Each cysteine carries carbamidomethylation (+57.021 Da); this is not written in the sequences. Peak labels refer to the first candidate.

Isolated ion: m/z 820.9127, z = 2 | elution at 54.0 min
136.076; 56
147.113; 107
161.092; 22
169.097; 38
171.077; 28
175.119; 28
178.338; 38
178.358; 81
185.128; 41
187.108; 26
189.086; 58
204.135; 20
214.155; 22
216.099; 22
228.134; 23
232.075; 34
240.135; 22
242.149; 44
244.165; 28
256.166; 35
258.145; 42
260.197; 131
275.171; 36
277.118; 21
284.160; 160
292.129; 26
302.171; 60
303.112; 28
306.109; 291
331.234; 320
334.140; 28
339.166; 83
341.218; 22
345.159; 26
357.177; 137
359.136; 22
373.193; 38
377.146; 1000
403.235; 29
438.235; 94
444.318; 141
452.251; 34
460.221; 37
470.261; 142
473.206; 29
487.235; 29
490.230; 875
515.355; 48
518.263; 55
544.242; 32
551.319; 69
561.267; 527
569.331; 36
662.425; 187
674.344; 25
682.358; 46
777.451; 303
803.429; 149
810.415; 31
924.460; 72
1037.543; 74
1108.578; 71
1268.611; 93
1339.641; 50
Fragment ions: 284.160 -> b3-H2O, 147.113 -> y1, 438.235 -> y3, 1268.611 -> y10, 1037.543 -> y8, 924.460 -> y7, 1108.578 -> y9, 551.319 -> y4, 302.171 -> b3, 189.086 -> b2, 136.076 -> immonium Y, 1339.641 -> y11, 682.358 -> y5, 258.145 -> y2-NH3, 275.171 -> y2, 810.415 -> y6, 171.077 -> b2-H2O, 161.092 -> a2
First choice: STLACALNQMLYQK
Reliability: 99%
Mods: only the fixed ones
Calculated mass: 1639.8062 Da
Bonds covered: 12 of 13
Measured neutral mass: 1639.811 Da
Order not shown by the fragments: S1-T2

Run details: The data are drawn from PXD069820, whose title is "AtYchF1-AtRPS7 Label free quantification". The sample analysed here came from Arabidopsis thaliana. Conditions of this sample: material: whole seedlings; time: 11 days old. Protease for the digest: trypsin. Recorded with HCD fragmentation (instrument: Orbitrap Fusion Lumos).